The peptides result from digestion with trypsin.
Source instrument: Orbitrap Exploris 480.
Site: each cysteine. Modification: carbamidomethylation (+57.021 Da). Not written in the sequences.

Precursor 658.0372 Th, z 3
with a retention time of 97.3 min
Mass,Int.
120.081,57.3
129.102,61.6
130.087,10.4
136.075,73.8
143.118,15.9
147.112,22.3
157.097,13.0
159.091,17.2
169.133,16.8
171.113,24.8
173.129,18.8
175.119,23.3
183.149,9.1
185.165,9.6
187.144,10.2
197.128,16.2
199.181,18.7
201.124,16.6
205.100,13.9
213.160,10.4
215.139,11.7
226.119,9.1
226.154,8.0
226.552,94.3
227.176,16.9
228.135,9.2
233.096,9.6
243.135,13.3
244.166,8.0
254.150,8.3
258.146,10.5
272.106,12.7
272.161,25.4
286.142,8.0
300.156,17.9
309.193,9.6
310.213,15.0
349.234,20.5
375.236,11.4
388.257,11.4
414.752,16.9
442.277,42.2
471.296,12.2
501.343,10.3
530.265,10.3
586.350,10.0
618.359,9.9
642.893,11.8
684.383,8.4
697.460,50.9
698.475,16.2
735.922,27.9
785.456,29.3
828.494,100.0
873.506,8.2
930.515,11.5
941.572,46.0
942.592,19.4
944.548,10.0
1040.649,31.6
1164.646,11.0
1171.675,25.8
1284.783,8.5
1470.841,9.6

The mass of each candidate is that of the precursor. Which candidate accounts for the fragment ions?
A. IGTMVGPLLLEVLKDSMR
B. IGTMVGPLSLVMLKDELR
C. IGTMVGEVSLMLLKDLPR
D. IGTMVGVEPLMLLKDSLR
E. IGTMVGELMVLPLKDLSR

Option E.

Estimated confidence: 99%
Annotation:
y7 828.494
y8 941.572
y9 1040.649
y14++ 785.456
y13++ 735.922
y10 1171.675
b3 272.161
b2 171.113
y1 175.119
internal GEL 300.156
y7++ 414.752
a2 143.118
internal VLP 310.213
y8++ 471.296
y11++ 642.893
y3 375.236
y10++ 586.350
y5 618.359
y13 1470.841
y11 1284.783
b3-H2O 254.150
internal VGE 286.142
a3 244.166
Probable co-eluting peptide: LIEKFLEAYGIPVIIQK, 3+, precursor 658.73. Ions: y1 147.112, b2 227.176, y3 388.257, y4 501.343, y6 697.460, b7 873.506, b8 944.548